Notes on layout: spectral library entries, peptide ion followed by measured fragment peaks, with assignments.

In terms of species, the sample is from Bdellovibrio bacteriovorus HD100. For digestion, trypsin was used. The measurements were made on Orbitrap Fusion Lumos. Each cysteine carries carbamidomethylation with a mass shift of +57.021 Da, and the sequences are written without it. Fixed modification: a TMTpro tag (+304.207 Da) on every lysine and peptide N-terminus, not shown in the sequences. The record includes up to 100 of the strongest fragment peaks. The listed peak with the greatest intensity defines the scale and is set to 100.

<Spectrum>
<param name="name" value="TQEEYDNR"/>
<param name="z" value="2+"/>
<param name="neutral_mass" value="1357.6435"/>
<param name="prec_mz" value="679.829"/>
<mz>226.810 226.826 230.171 232.177 233.180 255.111 272.135 289.162 305.216 362.237 376.870 380.247 391.248 395.900 404.188 406.263 447.235 451.323 484.606 519.276 534.322 543.609 567.252 567.447 635.368 651.405 661.401 663.362 696.293 745.428 792.407 909.363 973.840 1022.234 1054.446 1070.495 1126.482 1129.490 1156.085 1180.483 1184.508 1185.509 1197.516 1202.538 1203.536 1204.532 1225.497 1230.532 1232.527</mz>
<i>8 55 5 3 19 4 21 100 11 10 3 5 4 4 5 11 7 12 4 3 8 3 14 3 5 6 9 11 12 7 19 4 3 4 5 26 7 7 6 20 5 5 81 28 31 35 5 4 3</i>
<annotation>"" "" "" "" "" "" "y2-NH3" "y2" "tag ion" "" "" "" "" "" "y3" "b1" "" "" "" "" "b2" "" "y4" "" "a3" "" "" "b3" "y5" "" "b4" "" "" "" "" "b6" "" "" "" "" "" "" "" "" "" "" "" "" ""</annotation>
</Spectrum>
P(correct): 0.99

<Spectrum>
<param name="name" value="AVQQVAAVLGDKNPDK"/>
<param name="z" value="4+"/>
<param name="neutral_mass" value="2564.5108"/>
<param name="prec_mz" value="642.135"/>
<mz>226.814 226.829 228.134 230.170 232.176 233.181 240.098 242.149 257.124 299.172 302.193 305.214 310.706 332.203 366.222 376.252 388.288 393.246 401.759 415.255 415.756 451.275 451.320 475.320 486.794 492.349 505.772 506.274 539.313 547.352 548.336 549.322 556.866 566.347 575.385 577.365 603.378 605.374 662.389 662.890 663.399 691.400 718.446 719.399 731.437 739.427 747.942 777.442 797.477 824.482 830.505 832.485 832.994 860.005 868.513 901.543 918.052 931.482 952.068 955.559 959.586 972.578 1002.593 1003.583 1044.558 1048.615 1049.612 1054.636 1055.621 1071.647 1073.630 1074.615 1122.675 1153.612 1203.641 1220.658 1225.671 1226.679 1285.700 1333.742 1338.760 1340.759 1344.723 1381.794 1432.815 1433.811 1435.792 1439.834 1503.848 1508.866 1574.888 1575.890 1580.900 1581.870 1674.988</mz>
<i>11 13 3 3 2 3 6 4 6 3 42 11 18 14 80 30 14 7 9 6 100 79 27 60 20 6 2 2 2 5 2 2 2 12 2 2 60 23 7 13 58 66 5 15 75 4 40 12 15 2 14 8 20 4 20 8 3 4 3 2 3 18 3 1 2 3 3 2 2 4 3 1 2 1 1 10 2 5 1 6 3 3 1 2 2 3 1 1 3 2 2 3 3 1 1</i>
<annotation>"" "" "VQ internal" "" "" "" "" "VAA internal" "QQ internal" "QVA internal" "" "tag ion" "" "y3^2" "" "b1" "" "" "" "" "" "" "y1" "b2" "" "" "" "" "" "KN internal" "y2-H2O" "y2-NH3" "" "y2" "a3" "" "b3" "y5^2" "" "y6^2" "y3" "y7^2" "LGDK internal" "GDKN internal" "b4" "y8-NH3^2" "y8^2" "y4" "y9^2" "y10-NH3^2" "b5" "" "y10^2" "y11-NH3^2" "y11^2" "b6" "y12^2" "" "b13^2" "b7-NH3" "" "b7" "" "" "" "" "" "" "" "b8" "" "" "" "" "" "" "" "" "" "" "b11-H2O" "" "" "y7" "" "" "" "" "" "" "" "" "" "" ""</annotation>
</Spectrum>
P(correct): 0.99